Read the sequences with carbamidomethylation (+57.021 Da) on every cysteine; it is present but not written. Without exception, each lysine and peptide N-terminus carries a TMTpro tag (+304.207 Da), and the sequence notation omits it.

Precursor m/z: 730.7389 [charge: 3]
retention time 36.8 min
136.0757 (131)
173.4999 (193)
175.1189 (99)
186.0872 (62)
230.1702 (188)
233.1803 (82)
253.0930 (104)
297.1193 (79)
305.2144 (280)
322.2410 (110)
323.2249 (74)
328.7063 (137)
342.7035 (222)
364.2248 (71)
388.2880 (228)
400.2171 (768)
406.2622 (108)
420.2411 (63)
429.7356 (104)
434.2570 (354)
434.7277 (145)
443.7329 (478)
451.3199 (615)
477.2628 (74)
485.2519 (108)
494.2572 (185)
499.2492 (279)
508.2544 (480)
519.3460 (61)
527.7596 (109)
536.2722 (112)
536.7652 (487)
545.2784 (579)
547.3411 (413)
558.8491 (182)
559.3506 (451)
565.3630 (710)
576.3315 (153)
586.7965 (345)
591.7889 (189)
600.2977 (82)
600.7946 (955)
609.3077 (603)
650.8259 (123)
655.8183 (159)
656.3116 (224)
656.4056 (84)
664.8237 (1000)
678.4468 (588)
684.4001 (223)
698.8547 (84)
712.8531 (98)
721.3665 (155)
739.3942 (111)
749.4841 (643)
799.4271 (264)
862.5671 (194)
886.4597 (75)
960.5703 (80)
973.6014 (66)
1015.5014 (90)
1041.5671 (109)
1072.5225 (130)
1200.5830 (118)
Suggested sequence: ELHDSEGQQLALNK
Estimated confidence: very high
Formula: C82[13C]14H158N22[15N]4O31
Calculated mass: 2189.1937 Da
Precursor error: +0.5 ppm
Explained intensity: 69%
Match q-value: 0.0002
Observed mass: 2189.195 Da
Peak annotations:
ion	m/z
y1+	451.32
y2+	565.36
y3+	678.45
y4+	749.48
y5+	862.57
b1+	434.26
b2+	547.34
b3+	684.40
b3++	342.70
b4+	799.43
b4++	400.22
b5+	886.46
b5++	443.73
b6+	1015.50
b6++	508.25
b7+	1072.52
b7++	536.77
b8+	1200.58
b8++	600.79
b9++	664.82
b10++	721.37
y6-NH3+	973.60
b5-H2O++	434.73
b6-H2O++	499.25
b7-H2O++	527.76
b8-H2O++	591.79
b9-H2O++	655.82
b9-NH3++	656.31
b10-NH3++	712.85
a1+	406.26
a2+	519.35
a3+	656.41
internal-GQ	186.09
internal-HD	253.09
intact tag	305.21

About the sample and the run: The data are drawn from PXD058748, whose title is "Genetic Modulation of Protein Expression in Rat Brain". The sample originates from Rattus norvegicus. Recorded for this sample: material: whole brain. Proteins were subjected to digestion with trypsin. The spectra come from Orbitrap Fusion, and fragmentation was by HCD.